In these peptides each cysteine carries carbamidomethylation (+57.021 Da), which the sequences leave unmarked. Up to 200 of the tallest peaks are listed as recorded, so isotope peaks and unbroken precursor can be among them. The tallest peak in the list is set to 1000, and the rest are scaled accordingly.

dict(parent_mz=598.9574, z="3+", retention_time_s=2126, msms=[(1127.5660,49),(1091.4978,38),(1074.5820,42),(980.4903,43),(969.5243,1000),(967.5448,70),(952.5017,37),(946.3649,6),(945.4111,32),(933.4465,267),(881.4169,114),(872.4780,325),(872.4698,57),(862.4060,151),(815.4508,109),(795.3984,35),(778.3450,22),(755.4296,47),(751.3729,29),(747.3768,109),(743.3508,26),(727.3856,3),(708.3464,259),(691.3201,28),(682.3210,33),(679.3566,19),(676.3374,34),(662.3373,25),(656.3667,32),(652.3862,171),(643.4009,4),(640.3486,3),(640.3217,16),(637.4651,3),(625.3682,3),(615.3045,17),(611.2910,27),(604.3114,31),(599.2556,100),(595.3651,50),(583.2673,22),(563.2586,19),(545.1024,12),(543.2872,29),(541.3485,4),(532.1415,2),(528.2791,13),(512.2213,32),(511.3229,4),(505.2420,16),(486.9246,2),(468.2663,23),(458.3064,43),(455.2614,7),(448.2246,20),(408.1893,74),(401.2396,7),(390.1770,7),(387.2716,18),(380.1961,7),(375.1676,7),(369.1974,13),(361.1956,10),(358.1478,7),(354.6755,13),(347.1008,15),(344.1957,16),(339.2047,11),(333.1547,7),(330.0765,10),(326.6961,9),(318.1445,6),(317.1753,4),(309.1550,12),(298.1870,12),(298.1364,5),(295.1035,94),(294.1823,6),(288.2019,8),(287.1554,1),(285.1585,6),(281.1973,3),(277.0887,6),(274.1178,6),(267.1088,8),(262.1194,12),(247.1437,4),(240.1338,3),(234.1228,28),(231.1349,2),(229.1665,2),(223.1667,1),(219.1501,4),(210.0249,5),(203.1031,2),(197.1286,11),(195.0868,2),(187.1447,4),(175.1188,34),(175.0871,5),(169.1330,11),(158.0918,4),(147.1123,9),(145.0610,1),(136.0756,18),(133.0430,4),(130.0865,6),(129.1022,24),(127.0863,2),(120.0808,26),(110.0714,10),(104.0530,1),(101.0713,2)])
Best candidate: [Formyl]-EHIPVFVSDQM[Oxidation]VGHR
Conf.: 0.35
Neutral mass: 1793.850 Da
Peaks accounted for: [(881.4169, "y8-CH4SO+"), (295.1035, "b2+"), (408.1893, "b3+"), (980.4903, "y9-CH4SO+"), (175.1188, "y1+"), (945.4111, "y8+"), (604.3114, "b5+"), (751.3729, "b6+"), (743.3508, "y6+"), (120.0808, "imm. F"), (468.2663, "y4+"), (615.3045, "y5+"), (505.2420, "b4+"), (369.1974, "y3+"), (110.0714, "imm. H"), (267.1088, "a2+"), (380.1961, "a3+"), (390.1770, "b3-H2O+"), (277.0887, "b2-H2O+"), (158.0918, "y1-NH3+"), (101.0713, "imm. Q"), (104.0530, "imm. M")]

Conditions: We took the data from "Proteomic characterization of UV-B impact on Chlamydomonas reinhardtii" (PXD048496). The sample was taken from Chlamydomonas reinhardtii. The sample: material: cells, membrane-enriched pellet; treatment: UV-B; time: 16 h; medium: High Salt Medium. Proteolysis was carried out with trypsin. Instrument | Q Exactive HF.